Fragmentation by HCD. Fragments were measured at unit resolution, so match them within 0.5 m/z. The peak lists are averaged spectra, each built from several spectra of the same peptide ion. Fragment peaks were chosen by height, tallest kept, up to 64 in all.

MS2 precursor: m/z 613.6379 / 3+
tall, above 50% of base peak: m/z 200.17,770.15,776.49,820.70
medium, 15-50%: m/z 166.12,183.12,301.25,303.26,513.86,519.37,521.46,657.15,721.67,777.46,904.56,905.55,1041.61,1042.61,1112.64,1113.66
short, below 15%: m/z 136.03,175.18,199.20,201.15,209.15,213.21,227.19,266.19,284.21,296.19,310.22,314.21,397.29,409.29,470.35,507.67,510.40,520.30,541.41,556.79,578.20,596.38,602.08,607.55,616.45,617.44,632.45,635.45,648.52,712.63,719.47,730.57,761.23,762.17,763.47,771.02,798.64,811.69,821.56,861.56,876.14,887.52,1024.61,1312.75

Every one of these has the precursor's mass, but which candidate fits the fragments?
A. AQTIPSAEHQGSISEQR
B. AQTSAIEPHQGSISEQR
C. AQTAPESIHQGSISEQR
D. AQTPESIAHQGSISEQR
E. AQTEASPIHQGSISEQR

AQTPESIAHQGSISEQR, labeled D. Looking at matched b and y ions, we get 14 for A, 14 for B, 15 for C, 19 for D and 15 for E.

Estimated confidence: 99%
Peak labels: 175.18 = y1; 183.12 = b2-NH3; 200.17 = b2; 284.21 = b3-NH3; 301.25 = b3; 303.26 = y2; 409.29 = y11+++; 510.40 = b5-NH3; 513.86 = y14+++; 519.37 = y4; 520.30 = y4 isotope; 521.46 = y9++; 556.79 = y10++; 596.38 = b6-H2O; 632.45 = y5; 657.15 = y12++; 712.63 = y13-H2O++; 719.47 = y6; 721.67 = y13++; 770.15 = y14++; 776.49 = y7; 777.46 = y7 isotope; 798.64 = b8; 811.69 = y15-H2O++; 820.70 = y15++; 887.52 = y8-NH3; 904.56 = y8; 905.55 = y8 isotope; 1024.61 = y9-NH3; 1041.61 = y9; 1042.61 = y9 isotope; 1112.64 = y10; 1113.66 = y10 isotope; 1312.75 = y12